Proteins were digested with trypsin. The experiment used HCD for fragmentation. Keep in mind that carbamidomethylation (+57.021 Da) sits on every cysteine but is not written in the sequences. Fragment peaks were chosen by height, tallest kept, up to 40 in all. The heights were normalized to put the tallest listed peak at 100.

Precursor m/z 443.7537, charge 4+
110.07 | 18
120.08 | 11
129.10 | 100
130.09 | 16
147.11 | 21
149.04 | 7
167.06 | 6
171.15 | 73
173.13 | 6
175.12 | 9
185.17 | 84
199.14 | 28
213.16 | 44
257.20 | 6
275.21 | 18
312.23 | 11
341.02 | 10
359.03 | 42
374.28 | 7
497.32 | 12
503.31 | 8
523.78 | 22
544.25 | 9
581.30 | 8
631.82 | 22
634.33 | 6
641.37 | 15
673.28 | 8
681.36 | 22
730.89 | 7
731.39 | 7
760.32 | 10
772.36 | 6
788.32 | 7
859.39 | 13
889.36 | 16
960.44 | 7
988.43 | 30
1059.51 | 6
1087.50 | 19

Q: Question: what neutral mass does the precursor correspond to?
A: Evaluating 4 × (m/z − 1.00728) gives 1770.986 Da.

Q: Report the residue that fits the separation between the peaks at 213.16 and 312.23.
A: The spacing comes out at 99.07. That corresponds to valine (V), residue mass 99.07.

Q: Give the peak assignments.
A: {"147.11": "y1", "275.21": "y2", "374.28": "y3", "523.78": "y9++", "581.30": "y10++", "631.82": "y11++", "681.36": "y12++", "730.89": "y13++", "213.16": "b2", "312.23": "b3", "129.10": "y1-H2O", "130.09": "y1-NH3", "257.20": "y2-H2O", "185.17": "a2", "731.39": "y13++ isotope"}

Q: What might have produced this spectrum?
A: VLVVVTDGRSQDEVKK 99%